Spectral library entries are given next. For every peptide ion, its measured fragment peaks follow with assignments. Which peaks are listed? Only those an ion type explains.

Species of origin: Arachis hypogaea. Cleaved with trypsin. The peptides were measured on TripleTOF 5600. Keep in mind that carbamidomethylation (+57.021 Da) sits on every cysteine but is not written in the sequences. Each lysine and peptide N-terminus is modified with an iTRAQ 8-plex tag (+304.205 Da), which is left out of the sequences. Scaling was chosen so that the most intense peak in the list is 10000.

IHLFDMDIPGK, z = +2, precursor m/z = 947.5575
418.297; 8267 (b1)
451.323; 10000 (y1)
508.335; 2262 (y2)
555.346; 5403 (b2)
605.397; 8067 (y3)
815.513; 1962 (b4)
930.532; 4955 (b5)
964.530; 2065 (y6)
1176.588; 2738 (b7)
1226.645; 4288 (y8)
1289.706; 6295 (b8)
1476.801; 2727 (y10)
Estimated confidence: 0.99

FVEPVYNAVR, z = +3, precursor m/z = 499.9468
158.090; 4287 (y1-NH3)
345.221; 6102 (y3)
452.281; 10000 (b1)
459.273; 2863 (y4)
551.357; 5312 (b2)
622.331; 4908 (y5)
680.385; 4155 (b3)
721.391; 2099 (y6)
818.447; 6070 (y7)
Estimated confidence: 0.99

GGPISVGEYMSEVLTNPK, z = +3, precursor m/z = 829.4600
305.210; 3754 (tag ion)
362.234; 3259 (b1)
434.288; 2350 (y1-NH3)
451.322; 8439 (y1)
548.372; 4715 (y2)
629.389; 4522 (b4)
698.423; 2166 (b5-H2O)
716.424; 7158 (b5)
763.452; 2489 (y4)
815.491; 5384 (b6)
872.519; 2439 (b7)
876.540; 4039 (y5)
1001.560; 10000 (b8)
1164.619; 5979 (b9)
Estimated confidence: 0.99

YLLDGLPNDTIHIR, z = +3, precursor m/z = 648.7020
110.069; 6936 (H immonium)
175.116; 5823 (y1)
305.209; 4781 (tag ion)
408.237; 2739 (y3-NH3)
425.257; 3546 (y3)
428.177; 3004 (internal-PNDT)
440.282; 4577 (a1)
468.279; 10000 (b1)
483.255; 2543 (y8(2+))
521.310; 2800 (y4-NH3)
538.343; 3559 (y4)
553.359; 2691 (a2)
581.365; 7489 (b2)
754.420; 4369 (y6)
866.497; 6231 (b5)
868.460; 7255 (y7)
965.513; 7901 (y8)
Estimated confidence: 0.99